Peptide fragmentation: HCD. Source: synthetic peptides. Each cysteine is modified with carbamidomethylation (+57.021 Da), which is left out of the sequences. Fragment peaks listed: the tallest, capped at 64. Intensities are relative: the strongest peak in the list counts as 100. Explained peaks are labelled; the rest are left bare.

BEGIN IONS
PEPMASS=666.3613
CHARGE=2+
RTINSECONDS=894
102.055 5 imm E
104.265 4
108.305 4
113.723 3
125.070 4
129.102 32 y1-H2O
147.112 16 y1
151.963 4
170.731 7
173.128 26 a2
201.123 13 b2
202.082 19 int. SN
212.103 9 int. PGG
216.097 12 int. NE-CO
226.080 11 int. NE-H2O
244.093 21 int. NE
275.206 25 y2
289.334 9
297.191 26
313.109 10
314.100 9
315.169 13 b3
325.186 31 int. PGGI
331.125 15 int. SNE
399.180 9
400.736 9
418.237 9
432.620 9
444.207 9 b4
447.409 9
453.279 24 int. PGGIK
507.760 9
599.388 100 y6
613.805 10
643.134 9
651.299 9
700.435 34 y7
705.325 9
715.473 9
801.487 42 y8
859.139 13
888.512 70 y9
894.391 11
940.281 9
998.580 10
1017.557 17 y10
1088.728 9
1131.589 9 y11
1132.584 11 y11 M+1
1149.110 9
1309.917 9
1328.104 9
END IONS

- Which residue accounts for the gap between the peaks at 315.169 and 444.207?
  The match is glutamate (E): gap 129.038, residue mass 129.043.

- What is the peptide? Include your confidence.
  LSNESTTPGGIKK (prob. 0.99)

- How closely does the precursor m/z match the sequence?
  The calculated m/z is 666.3619, so the error is -0.9 ppm.